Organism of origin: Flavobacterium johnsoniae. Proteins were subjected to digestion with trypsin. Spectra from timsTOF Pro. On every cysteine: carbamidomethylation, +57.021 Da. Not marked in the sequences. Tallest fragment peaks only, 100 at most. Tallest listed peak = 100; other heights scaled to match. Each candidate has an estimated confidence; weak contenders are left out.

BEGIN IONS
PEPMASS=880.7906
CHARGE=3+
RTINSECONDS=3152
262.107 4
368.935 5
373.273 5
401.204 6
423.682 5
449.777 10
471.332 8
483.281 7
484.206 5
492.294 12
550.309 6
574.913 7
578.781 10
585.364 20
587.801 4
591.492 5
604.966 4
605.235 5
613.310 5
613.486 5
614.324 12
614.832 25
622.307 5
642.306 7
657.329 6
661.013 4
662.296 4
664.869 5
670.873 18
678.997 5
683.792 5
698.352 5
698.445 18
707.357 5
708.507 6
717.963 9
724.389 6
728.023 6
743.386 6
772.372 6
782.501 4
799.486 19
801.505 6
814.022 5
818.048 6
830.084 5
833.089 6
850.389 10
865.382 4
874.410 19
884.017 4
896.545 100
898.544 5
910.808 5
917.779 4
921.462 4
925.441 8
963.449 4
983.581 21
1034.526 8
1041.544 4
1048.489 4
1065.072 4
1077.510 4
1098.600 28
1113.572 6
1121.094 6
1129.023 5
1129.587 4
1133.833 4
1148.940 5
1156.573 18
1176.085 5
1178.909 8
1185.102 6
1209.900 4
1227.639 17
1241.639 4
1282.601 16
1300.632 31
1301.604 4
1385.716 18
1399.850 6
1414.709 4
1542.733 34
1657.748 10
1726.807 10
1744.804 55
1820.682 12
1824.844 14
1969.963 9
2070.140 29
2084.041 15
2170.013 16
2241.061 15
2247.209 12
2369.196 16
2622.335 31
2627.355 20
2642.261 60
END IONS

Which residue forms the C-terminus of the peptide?
The residue is lysine (K).

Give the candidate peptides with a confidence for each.
GTLEGVLDHYASGIEDSPTLDPILK [near certain]

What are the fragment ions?
401.204: b4, 483.281: y9-H2O^2, 492.294: y9^2, 578.781: b11^2, 585.364: y5, 614.324: y11^2, 622.307: b12^2, 670.873: y12^2, 698.352: b14-H2O^2, 698.445: y6, 707.357: b14^2, 799.486: y7, 896.545: y8, 983.581: y9, 1098.600: y10, 1156.573: b11, 1176.085: y22-H2O^2, 1185.102: y22^2, 1227.639: y11, 1241.639: y23^2, 1282.601: b13-H2O, 1300.632: b13, 1542.733: b15, 1657.748: b16, 1726.807: b17-H2O, 1744.804: b17, 2084.041: y19, 2369.196: y22

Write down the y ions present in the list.
y5, y6, y7, y8, y9, y10, y11, y12, y19, y22 and y23.

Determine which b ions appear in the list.
b4, b11, b12, b13, b14, b15, b16 and b17.